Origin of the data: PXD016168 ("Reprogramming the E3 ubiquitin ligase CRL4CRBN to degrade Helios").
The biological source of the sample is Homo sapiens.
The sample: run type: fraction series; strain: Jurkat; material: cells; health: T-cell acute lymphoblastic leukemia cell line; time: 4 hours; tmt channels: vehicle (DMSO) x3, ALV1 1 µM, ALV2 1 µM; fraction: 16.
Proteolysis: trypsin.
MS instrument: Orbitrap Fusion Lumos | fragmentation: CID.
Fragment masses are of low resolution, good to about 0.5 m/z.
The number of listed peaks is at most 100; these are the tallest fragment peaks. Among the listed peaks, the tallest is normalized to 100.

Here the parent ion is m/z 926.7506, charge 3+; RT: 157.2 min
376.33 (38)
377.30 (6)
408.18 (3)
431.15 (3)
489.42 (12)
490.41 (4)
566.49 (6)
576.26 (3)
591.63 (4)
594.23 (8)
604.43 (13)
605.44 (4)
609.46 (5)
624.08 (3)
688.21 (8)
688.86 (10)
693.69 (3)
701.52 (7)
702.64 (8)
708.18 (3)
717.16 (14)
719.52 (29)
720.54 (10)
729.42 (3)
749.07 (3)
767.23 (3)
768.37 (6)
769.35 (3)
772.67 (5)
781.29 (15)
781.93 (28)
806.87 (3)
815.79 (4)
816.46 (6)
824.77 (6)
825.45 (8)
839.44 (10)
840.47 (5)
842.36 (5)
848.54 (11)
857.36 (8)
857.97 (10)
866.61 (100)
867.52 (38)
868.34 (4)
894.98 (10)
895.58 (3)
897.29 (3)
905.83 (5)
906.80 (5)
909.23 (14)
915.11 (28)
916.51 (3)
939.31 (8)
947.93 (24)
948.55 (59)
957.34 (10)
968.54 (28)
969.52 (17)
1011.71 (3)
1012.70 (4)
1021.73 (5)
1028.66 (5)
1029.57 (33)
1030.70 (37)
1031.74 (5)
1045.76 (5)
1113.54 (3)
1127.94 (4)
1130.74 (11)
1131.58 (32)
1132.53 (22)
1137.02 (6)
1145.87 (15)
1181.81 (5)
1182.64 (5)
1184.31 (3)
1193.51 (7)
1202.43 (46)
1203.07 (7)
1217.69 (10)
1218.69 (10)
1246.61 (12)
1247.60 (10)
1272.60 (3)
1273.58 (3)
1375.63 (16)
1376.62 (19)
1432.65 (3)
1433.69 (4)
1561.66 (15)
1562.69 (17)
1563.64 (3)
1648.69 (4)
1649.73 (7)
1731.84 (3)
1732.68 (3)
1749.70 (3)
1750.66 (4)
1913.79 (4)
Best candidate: (+229.16)-EM(+15.99)FDAEYDEGESTYFDDLK(+229.16) 0.99
Modified residues: a TMT 6/10/11-plex tag on the N-terminus, oxidation on M2 and a TMT 6/10/11-plex tag on K19; Elemental formula: C117[13C]8H178N22[15N]2O45S; Intensity explained: 66%; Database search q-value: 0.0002; Observed mass: 2777.230 Da
Annotated peaks: 866.61 is y5 | 1202.43 is b18^2 | 376.33 is y1 | 867.52 is y5 M+1 | 1030.70 is b15^2 | 1029.57 is y6 | 1131.58 is b7 | 719.52 is y4 | 968.54 is b6 | 947.93 is b14-H2O^2 | 1132.53 is b7 M+1 | 969.52 is b6 M+1 | 1562.69 is b11 M+1 | 1375.63 is b9 | 1145.87 is b17^2 | 781.29 is b11^2 | 1561.66 is b11 | 717.16 is b10^2 | 604.43 is y3 | 1246.61 is b8 | 489.42 is y2 | 1130.74 is y7 | 848.54 is y5-H2O | 1218.69 is a8 | 1247.60 is b8 M+1 | 1217.69 is y8 | 957.34 is b14^2 | 720.54 is y4 M+1 | 839.44 is b5 | 702.64 is y10^2 | 688.21 is b9^2 | 701.52 is y4-H2O | 377.30 is y1 M+1 | 768.37 is b4 | 609.46 is y8^2 | 840.47 is b5 M+1 | 490.41 is y2 M+1 | 1648.69 is b12 | 1750.66 is b13 M+1 | 605.44 is y3 M+1 | 1433.69 is b10 M+1 | 1749.70 is b13 | 1432.65 is b10 | 1113.54 is b7-H2O | 1732.68 is b13-H2O M+1 | 1731.84 is b13-H2O | 769.35 is b4 M+1 | 1011.71 is y6-H2O